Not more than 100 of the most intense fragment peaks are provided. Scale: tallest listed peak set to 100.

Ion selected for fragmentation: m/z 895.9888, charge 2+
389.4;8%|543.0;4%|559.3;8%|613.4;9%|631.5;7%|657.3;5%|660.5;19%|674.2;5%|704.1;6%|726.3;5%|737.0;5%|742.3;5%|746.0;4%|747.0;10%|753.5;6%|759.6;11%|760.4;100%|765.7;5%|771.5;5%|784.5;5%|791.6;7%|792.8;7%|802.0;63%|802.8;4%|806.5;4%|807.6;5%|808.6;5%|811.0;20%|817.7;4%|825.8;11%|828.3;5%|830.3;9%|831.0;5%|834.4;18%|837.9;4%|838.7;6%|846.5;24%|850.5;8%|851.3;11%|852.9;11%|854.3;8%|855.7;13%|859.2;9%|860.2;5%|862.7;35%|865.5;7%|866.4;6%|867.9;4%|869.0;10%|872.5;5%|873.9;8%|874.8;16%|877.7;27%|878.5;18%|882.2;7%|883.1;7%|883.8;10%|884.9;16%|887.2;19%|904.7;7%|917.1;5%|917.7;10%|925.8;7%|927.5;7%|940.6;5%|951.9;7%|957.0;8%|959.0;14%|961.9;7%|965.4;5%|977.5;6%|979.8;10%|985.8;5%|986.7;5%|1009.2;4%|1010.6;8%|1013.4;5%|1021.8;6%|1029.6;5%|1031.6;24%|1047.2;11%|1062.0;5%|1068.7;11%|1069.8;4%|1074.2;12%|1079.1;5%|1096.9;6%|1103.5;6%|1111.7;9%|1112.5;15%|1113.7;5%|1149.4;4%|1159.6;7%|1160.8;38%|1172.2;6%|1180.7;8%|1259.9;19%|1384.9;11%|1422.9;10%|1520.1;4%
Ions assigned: 389.4 y3 +IEK | 559.3 y5 +GI | 660.5 y6 +T | 759.6 y7 +V | 846.5 y8 +S | 917.7 y9 +A | 1031.6 y10 +N | 1160.8 y11 +E | 1259.9 y12 +V | 1422.9 y13 +Y | 811.0 y15^2 +TP | 631.5 b6 | 760.4 b7 +E | 802.0 y15-18^2 | 613.4 b6-18 | 927.5 b9-18 | 1384.9 b14-18 | 887.2 precursor-18^2
Assignment: IGTPYVENASVTGIIEK
Estimated confidence: 99%
Mods: none
Organism: Mesomycoplasma hyopneumoniae
Order not shown by the fragments: I1-G2, T3-P4, G13-I14, I15-K17

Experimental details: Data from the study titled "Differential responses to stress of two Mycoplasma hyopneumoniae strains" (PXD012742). Species in the dataset: Mesomycoplasma hyopneumoniae J and Mesomycoplasma hyopneumoniae 7448. Protein extracts TCA-acetone precipitated, urea solubilised, reduced, alkylated, trypsin digested, HLB desalted; nanoLC on PepMap C18 with Orbitrap Elite data-dependent top-15 MS/MS, two technical replicates per biological replicate. Conditions of this sample: strain: 7448; treatment: control (no stress). The peptides come from proteins digested with trypsin. Instrument: LTQ Orbitrap Elite; fragmentation: CID. Fragment m/z values are accurate only to about 0.5.